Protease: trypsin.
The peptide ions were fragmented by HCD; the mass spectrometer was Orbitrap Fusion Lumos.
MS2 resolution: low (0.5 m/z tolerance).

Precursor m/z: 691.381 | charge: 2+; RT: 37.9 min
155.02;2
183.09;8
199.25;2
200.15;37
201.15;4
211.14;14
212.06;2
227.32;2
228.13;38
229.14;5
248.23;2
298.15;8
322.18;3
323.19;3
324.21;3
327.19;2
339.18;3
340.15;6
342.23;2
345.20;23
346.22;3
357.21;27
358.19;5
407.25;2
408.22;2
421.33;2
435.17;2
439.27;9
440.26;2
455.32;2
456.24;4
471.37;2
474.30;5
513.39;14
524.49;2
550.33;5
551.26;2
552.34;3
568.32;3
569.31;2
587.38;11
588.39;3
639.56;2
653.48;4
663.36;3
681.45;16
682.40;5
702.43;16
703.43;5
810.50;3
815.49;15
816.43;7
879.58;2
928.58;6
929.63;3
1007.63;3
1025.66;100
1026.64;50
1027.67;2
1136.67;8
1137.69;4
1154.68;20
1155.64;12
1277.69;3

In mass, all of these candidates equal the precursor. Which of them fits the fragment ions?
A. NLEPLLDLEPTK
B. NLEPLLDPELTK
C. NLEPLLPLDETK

Which one? A, NLEPLLDLEPTK. b and y ions matched to peaks: 13 for A, 11 for B and 10 for C.

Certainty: secure, 99%
Explained peaks: y9 (1025.66), y9+i (1026.64), b2 (228.13), a2 (200.15), b3 (357.21), y3 (345.20), y10 (1154.68), y6 (702.43), y7 (815.49), b2-17 (211.14), y9(2+) (513.39), y10+i (1155.64), y5 (587.38), y10-18 (1136.67), y7+i (816.43), b3-17 (340.15), y8 (928.58), b5-17 (550.33), y4 (474.30), b3+i (358.19), y6+i (703.43), y4-18 (456.24), b6-17 (663.36), y8+i (929.63), y5+i (588.39), b3-18 (339.18), y9-18 (1007.63), y3-18 (327.19), b5-17+i (551.26), y2 (248.23)